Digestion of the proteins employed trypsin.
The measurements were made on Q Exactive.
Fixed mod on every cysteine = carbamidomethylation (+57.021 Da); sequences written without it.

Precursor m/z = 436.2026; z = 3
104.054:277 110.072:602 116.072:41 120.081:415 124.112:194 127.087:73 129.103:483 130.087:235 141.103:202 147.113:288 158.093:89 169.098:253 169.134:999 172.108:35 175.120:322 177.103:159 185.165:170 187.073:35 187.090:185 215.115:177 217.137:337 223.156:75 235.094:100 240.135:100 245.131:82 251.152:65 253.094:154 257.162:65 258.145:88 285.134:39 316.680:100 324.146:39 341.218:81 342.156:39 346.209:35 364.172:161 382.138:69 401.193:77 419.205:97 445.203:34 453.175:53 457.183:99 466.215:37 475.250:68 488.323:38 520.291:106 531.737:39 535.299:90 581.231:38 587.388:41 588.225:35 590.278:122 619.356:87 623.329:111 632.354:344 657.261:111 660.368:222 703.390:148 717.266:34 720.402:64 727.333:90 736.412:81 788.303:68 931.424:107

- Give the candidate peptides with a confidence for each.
  LMMGFHDEAQK
Probability: 0.99

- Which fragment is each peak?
  104.054 is imm M, 110.072 is imm H, 120.081 is imm F, 129.103 is y1-H2O+, 130.087 is y1-NH3+, 147.113 is y1+, 217.137 is a2+, 245.131 is b2+, 257.162 is y2-H2O+, 258.145 is y2-NH3+, 342.156 is internal-GFH, 346.209 is y3+, 364.172 is y6++, 382.138 is internal-HDE, 453.175 is internal-HDEA, 457.183 is internal-GFHD, 466.215 is y8++, 475.250 is y4+, 531.737 is y9++, 590.278 is y5+, 727.333 is y6+, 931.424 is y8+

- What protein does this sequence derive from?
  V-type proton ATPase catalytic subunit A (vma-1, P11592), residues 539 to 549.